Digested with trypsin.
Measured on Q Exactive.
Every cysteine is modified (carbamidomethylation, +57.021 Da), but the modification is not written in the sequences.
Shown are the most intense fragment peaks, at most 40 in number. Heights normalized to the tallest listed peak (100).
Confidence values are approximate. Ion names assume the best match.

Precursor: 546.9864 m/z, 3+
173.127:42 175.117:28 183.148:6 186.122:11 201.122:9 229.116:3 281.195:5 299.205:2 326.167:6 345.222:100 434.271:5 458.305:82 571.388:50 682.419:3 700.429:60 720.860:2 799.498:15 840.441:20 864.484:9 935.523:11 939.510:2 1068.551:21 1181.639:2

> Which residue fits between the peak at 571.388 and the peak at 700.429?
The residue mass of glutamate (E) is 129.043, which matches the gap of 129.041.

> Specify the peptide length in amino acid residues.
A total of 15 residues.

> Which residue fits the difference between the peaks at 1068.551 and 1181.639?
Between the peaks lies a gap of 113.088, matching leucine or isoleucine (L/I), for which the residue mass is 113.084.

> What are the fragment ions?
y(1): 175.117
b(2): 186.122
internal LN(+0.98)-28: 201.122
internal LN(+0.98): 229.116
b(3)-18: 281.195
b(3): 299.205
internal PLN(+0.98): 326.167
y(3): 345.222
y(4): 458.305
y(5): 571.388
y(6)-18: 682.419
y(6): 700.429
y(7): 799.498
b(8): 840.441
b(9): 939.510
b(10): 1068.551
b(11): 1181.639

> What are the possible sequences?
GKLPLN(+0.98)SEVEILGIR (probable)

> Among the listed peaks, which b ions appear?
b2, b3, b8, b9, b10 and b11.

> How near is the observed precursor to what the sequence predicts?
The calculated m/z comes out at 546.9857, for an error of +1.3 ppm.

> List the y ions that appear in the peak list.
y1, y3, y4, y5, y6 and y7.

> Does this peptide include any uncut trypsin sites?
Yes, 1: after K2.